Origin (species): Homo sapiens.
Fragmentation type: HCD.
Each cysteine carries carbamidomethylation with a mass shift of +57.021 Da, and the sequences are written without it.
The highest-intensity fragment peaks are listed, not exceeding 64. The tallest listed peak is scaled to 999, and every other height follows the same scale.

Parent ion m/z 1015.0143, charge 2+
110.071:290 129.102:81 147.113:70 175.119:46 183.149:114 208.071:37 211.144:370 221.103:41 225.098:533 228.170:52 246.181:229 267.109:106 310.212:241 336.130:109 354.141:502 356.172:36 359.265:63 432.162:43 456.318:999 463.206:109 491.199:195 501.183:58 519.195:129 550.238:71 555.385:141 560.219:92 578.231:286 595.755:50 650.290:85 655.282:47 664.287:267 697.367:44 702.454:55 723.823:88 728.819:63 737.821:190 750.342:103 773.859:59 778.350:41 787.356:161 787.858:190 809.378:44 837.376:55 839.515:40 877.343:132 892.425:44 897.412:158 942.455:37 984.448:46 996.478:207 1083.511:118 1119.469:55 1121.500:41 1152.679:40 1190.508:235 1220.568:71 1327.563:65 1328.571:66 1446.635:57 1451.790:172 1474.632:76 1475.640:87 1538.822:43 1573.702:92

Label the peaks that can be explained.
147.113	y1
246.181	y2
359.265	y3
456.318	y4
555.385	y5
702.454	y6
839.515	y7
1152.679	y10
1451.790	y13
1538.822	y14
225.098	b2
354.141	b3
491.199	b4
578.231	b5
877.343	b8
1119.469	b10
1190.508	b11
595.755	b11(2+)
1327.563	b12
664.287	b12(2+)
1474.632	b13
737.821	b13(2+)
1573.702	b14
787.356	b14(2+)
892.425	b16(2+)
129.102	y1-H2O
228.170	y2-H2O
336.130	b3-H2O
560.219	b5-H2O
655.282	b12-H2O(2+)
728.819	b13-H2O(2+)
778.350	b14-H2O(2+)
463.206	a4
550.238	a5
1446.635	a13
183.149	internal PL-CO
211.144	internal PL
267.109	internal HE
310.212	internal VPL
356.172	internal AHF
110.071	imm H
787.858	b14(2+) 13C
1328.571	b12 13C
1475.640	b13 13C

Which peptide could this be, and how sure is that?
SHEHSPSDLEAHFVPLVK
Certainty: near certain, 99%